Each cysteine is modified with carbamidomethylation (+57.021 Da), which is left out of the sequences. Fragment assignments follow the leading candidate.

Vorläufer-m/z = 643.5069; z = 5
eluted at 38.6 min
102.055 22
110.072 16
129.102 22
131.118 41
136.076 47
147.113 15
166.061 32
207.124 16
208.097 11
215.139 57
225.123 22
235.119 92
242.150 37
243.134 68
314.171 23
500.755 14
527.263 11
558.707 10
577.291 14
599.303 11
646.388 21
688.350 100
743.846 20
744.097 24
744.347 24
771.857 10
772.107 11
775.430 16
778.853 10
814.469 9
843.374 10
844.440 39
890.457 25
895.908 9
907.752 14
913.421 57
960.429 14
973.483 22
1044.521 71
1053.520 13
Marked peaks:
  147.113 y1
  646.388 y6
  775.430 y7
  890.457 y8
  1053.520 y9
  527.263 y9 2+
  913.421 y23 3+
  242.150 b2
  129.102 y1-H2O
  225.123 b2-NH3
  102.055 imm. E
  110.072 imm. H
  136.076 imm. Y
Peptide call: LQPHPGLEKKEEEEEEEEYDEGSNLKK
How sure: 90%
Modifications: none
Calculated monoisotopic mass: 3212.4997 Da
Matched intensity: 30%
Bond coverage: 7 of 26
Taxon: Homo sapiens

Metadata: The sample material stems from Homo sapiens. Experimental condition: material: bladder tissue; method: LC-MS/MS, Q Exactive HF. Digestion enzyme: trypsin. Fragmented using HCD.